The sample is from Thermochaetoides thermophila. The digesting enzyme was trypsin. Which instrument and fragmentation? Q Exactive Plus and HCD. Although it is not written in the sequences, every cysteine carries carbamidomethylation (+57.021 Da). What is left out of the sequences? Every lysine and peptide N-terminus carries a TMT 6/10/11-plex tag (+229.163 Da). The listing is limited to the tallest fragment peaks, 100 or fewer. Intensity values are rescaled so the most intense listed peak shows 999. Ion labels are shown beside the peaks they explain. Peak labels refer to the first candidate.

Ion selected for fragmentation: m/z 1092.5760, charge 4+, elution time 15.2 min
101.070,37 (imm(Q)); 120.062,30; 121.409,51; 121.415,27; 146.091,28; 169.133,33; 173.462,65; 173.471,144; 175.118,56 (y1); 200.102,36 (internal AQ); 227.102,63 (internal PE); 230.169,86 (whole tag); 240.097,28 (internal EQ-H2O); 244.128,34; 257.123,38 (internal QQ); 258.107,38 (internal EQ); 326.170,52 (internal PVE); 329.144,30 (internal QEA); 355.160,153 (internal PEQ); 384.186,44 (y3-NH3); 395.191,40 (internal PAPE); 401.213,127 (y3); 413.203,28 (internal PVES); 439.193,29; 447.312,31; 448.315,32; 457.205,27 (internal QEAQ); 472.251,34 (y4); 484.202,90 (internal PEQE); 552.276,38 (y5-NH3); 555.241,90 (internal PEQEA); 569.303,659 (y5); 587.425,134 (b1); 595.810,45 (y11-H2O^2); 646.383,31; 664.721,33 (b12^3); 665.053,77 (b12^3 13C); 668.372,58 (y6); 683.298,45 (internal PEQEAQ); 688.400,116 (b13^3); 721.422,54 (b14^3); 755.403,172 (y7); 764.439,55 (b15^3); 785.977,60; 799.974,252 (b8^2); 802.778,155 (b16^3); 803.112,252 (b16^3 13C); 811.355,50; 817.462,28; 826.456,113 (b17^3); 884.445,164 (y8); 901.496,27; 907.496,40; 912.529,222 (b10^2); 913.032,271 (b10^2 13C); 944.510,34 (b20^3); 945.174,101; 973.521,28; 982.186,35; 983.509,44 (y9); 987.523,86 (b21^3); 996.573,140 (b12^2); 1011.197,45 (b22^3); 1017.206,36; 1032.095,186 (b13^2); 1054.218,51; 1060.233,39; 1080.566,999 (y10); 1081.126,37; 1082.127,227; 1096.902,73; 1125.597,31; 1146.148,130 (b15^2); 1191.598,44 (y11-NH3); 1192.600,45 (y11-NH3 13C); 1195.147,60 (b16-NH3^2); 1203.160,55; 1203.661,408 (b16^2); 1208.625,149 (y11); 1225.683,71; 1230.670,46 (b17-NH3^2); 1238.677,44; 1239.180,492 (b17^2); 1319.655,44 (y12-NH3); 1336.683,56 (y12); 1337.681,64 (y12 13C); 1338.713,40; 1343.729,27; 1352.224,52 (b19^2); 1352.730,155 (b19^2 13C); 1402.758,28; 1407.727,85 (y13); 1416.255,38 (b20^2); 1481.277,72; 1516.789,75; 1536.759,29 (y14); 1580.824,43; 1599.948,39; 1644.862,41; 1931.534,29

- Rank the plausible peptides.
  KPEEANNKPQPAAVEDAPEQEAQQPVESVPAPER [near certain]

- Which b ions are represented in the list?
  b1, b8, b10, b12, b13, b14, b15, b16, b17, b19, b20, b21 and b22.

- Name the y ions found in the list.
  y1, y3, y4, y5, y6, y7, y8, y9, y10, y11, y12, y13 and y14.

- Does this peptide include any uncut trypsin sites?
  No missed cleavages.